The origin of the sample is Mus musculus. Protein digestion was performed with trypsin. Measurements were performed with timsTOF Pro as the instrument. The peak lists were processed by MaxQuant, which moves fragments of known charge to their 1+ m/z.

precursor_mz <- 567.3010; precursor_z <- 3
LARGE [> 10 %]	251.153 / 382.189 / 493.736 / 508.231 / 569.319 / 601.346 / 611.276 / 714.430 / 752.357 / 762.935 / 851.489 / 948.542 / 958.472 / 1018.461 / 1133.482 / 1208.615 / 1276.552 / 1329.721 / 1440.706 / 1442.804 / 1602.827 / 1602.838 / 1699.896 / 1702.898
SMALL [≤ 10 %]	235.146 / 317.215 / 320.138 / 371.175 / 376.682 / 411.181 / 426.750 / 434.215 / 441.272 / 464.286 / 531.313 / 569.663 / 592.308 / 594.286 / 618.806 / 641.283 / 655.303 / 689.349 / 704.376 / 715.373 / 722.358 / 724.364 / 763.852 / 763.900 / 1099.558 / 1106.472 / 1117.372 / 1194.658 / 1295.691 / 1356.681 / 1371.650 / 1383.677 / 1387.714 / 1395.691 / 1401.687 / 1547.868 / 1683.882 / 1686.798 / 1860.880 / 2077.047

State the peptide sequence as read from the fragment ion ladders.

Taking the precursor at m/z 567.3010 with its charge of 3+, we get a neutral mass of 1698.881 Da.

From a start of water plus a proton (19.018), the y ions read from the C-terminal end:
y 317.215: +298.197 = an unread stretch
y 464.286: +147.071 = F
y 601.346: +137.060 = H
y 714.430: +113.084 = L/I
y 851.489: +137.059 = H
y 948.542: +97.053 = P
y 1329.721: +381.179 = an unread stretch
y 1442.804: +113.083 = L/I
y 1602.838: +160.034 = C(+57.02)
Remaining mass between the last y ion and MH+: 97.05 = P

Reading from the N-terminal end, the b series starts at a proton (1.007):
b 371.175: +370.168 = an unread stretch
b 508.231: +137.056 = H
b 752.357: +244.126 = a gap, perhaps F + P, or L/I + M
b 1099.558: +347.201 = an unread stretch
b 1383.677: +284.119 = a gap, perhaps F + H
b 1440.706: +57.029 = G
Step from the final b ion to the whole peptide (MH+ - H2O): 241.17 = a gap, perhaps K + L/I

From these steps alone: PC(+57.02)LH[gap 244.126]PHLHFG[gap 241.17]. L is written for L/I.

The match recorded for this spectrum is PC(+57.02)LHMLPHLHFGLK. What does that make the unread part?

Gap 244.126 -> ML (244.125)
Gap 241.17 -> LK (241.179)
Whole peptide: calculated 1698.885 Da, measured 1698.881.

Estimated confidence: 99%
Interpreted peaks: prec at 1699.896; y8 at 948.542; b6 at 752.357; y13 at 1602.838; y6 at 714.430; y11 at 1329.721; b12 at 1440.706; y5 at 601.346; b4 at 508.231; internal LHM at 382.189; y7 at 851.489; y12 at 1442.804; b8^2 at 493.736; b6^2 at 376.682; b9 at 1099.558; b11 at 1383.677; b3 at 371.175; internal C(+57.02)LH at 411.181; y4 at 464.286; a6 at 724.364; y3 at 317.215; internal PHLHFG at 689.349; y9^2 at 531.313; b10^2 at 618.806; b5^2 at 320.138